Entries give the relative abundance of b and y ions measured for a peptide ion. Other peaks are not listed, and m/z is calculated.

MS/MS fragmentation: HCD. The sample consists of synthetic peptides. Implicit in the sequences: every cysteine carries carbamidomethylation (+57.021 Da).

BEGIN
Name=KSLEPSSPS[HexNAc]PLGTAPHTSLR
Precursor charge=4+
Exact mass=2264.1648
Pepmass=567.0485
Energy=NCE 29
m/z (Th)|Relative [%]|label
175.119|2|y1
216.134|1|b2
355.701|6|y6++
375.235|2|y3
383.884|30|y11+++
413.719|2|b8++
458.261|18|b4
470.254|17|y9++
476.283|2|y4
512.939|17|y13+++
526.796|11|y10++
555.314|3|b5
575.322|100|y11++
642.346|13|b6
710.394|16|y6
720.378|7|y12++
729.378|52|b7
768.904|9|y13++
781.432|3|y7
895.452|13|b16++
939.501|19|y9
1052.585|6|y10
1149.637|22|y11
END

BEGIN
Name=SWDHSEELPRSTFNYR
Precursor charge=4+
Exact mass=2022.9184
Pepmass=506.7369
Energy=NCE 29
m/z (Th)|Relative [%]|label
175.119|9|y1
263.606|2|b4++
274.119|19|b2
338.182|7|y2
371.643|2|b6++
452.225|13|y3
520.767|100|y8++
526.204|3|b4
545.934|26|y13+++
577.309|26|y9++
584.276|87|y14+++
641.831|26|y10++
646.303|37|y15+++
706.352|24|y11++
713.323|8|b12++
742.279|4|b6
749.868|89|y12++
787.373|4|y6
818.397|9|y13++
871.322|17|b7
875.911|4|y14++
END

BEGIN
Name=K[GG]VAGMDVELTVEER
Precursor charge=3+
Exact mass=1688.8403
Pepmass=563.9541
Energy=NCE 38
m/z (Th)|Relative [%]|label
175.119|65|y1
304.162|48|y2
342.214|20|b2
413.251|20|b3
433.204|45|y3
470.272|9|b4
532.273|47|y4
601.313|9|b5
633.320|100|y5
716.340|39|b6
746.404|58|y6
815.408|20|b7
875.447|25|y7
944.451|11|b8
END

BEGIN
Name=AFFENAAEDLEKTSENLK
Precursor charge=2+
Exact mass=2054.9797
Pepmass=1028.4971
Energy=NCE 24
m/z (Th)|Relative [%]|label
147.113|26|y1
219.113|26|b2
260.197|24|y2
366.181|30|b3
374.240|44|y3
495.224|24|b4
503.282|16|y4
590.314|44|y5
609.267|22|b5
680.304|50|b6
688.849|8|y12++
691.362|58|y6
724.367|10|y13++
751.341|26|b7
781.389|52|y14++
819.457|62|y7
845.910|48|y15++
880.384|22|b8
898.902|32|b16++
919.444|100|y16++
948.500|32|y8
955.444|54|b17++
992.979|12|y17++
995.411|46|b9
1061.584|56|y9
1108.495|12|b10
1176.611|78|y10
1237.537|18|b11
1305.653|66|y11
1365.632|16|b12
1376.690|92|y12
1447.728|44|y13
1466.680|16|b13
1561.770|40|y14
1682.754|18|b15
1796.797|16|b16
1909.881|8|b17
END

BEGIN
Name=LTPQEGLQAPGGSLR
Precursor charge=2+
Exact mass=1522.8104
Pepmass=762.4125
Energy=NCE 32
m/z (Th)|Relative [%]|label
175.119|5|y1
215.139|7|b2
288.203|2|y2
432.257|1|y4
440.250|1|b4
489.278|2|y5
586.331|53|y6
606.820|3|y12++
655.347|100|y13++
657.368|33|y7
705.870|5|y14++
785.426|32|y8
898.510|8|y9
938.494|2|b9
955.532|41|y10
1084.575|49|y11
1212.633|8|y12
1309.686|17|y13
END

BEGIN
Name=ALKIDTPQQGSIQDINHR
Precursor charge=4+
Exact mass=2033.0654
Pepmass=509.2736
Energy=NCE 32
m/z (Th)|Relative [%]|label
175.119|29|y1
185.128|27|b2
213.614|2|y3++
270.156|7|y4++
312.178|21|y2
313.223|7|b3
321.695|4|b6++
327.670|5|y5++
328.174|2|y8+++
370.221|8|b7++
391.699|22|y6++
426.221|71|y3
426.307|16|b4
434.250|5|b8++
448.241|19|y7++
464.904|23|y12+++
491.757|14|y8++
498.587|3|y13+++
520.268|78|y9++
539.305|54|y4
541.334|26|b5
584.297|25|y10++
617.322|3|y16+++
642.382|97|b6
648.326|4|y11++
654.332|100|y5
696.853|12|y12++
739.435|6|b7
747.376|4|y13++
782.390|91|y6
861.432|4|y15++
867.493|7|b8
895.474|13|y7
982.506|8|y8
1039.528|11|y9
1167.587|3|y10
END

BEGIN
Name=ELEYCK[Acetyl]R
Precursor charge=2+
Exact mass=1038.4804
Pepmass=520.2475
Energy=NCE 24
m/z (Th)|Relative [%]|label
175.119|10|y1
243.134|23|b2
334.663|35|y4++
345.224|33|y2
372.177|11|b3
399.184|13|y5++
455.726|6|y6++
505.255|100|y3
668.318|96|y4
797.361|67|y5
910.445|2|y6
END

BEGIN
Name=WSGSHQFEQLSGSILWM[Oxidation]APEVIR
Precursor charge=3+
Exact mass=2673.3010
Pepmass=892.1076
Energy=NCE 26
m/z (Th)|Relative [%]|label
175.119|11|y1
274.119|7|b2
288.203|5|y2
509.263|17|y8++
565.805|11|y9++
613.367|39|y5
644.291|12|b11++
672.802|11|b12++
684.404|52|y6
716.318|21|b13++
772.860|14|b14++
829.402|18|b15++
831.439|57|y7
922.442|8|b16++
995.959|8|b17++
1017.519|100|y8
1031.478|6|b18++
1130.603|44|y9
1287.575|7|b11
1387.740|8|y12
1431.629|6|b13
1544.713|5|b14
1657.797|6|b15
END

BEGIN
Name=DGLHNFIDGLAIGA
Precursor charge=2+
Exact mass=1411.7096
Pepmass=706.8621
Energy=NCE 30
m/z (Th)|Relative [%]|label
147.076|14|y2
260.160|25|y3
286.140|4|b3
331.198|5|y4
399.201|2|b7++
423.199|8|b4
456.714|3|b8++
485.225|27|b9++
537.242|7|b5
541.767|21|b10++
577.285|8|b11++
684.310|16|b6
797.394|18|b7
912.421|15|b8
969.442|70|b9
1082.526|44|b10
1153.564|100|b11
1266.648|2|b12
END